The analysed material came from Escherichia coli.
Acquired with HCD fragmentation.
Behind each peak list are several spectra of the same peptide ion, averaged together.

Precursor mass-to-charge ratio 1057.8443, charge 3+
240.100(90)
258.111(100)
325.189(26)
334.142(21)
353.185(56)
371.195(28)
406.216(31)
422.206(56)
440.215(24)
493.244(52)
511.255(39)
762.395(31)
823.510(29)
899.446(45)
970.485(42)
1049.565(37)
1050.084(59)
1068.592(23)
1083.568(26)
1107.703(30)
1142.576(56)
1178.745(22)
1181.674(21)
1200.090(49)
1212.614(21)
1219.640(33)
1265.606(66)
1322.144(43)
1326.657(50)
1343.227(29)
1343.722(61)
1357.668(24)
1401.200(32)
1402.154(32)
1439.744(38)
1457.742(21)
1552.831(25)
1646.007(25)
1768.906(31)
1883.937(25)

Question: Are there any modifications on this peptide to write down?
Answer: Negative.

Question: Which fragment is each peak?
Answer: 406.216 is y3, 762.395 is y6, 899.446 is y7, 970.485 is y8, 1083.568 is y9, 1212.614 is y10, 1326.657 is y11, 1439.744 is y12, 1552.831 is y13, 1768.906 is y15, 1883.937 is y16, 1142.576 is y20²⁺, 1200.090 is y21²⁺, 1265.606 is y22²⁺, 1322.144 is y23²⁺, 1357.668 is y24²⁺, 1401.200 is y25²⁺, 1457.742 is y26²⁺, 258.111 is b2, 371.195 is b3, 240.100 is b2-H2O, 353.185 is b3-H2O, 440.215 is b4-H2O, 511.255 is b5-H2O

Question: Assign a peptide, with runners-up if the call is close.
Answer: EQLSALMDGETLDSELLNELAHNLEMQK (very strong, 99%)

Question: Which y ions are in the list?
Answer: y3, y6, y7, y8, y9, y10, y11, y12, y13, y15, y16, y20, y21, y22, y23, y24, y25 and y26.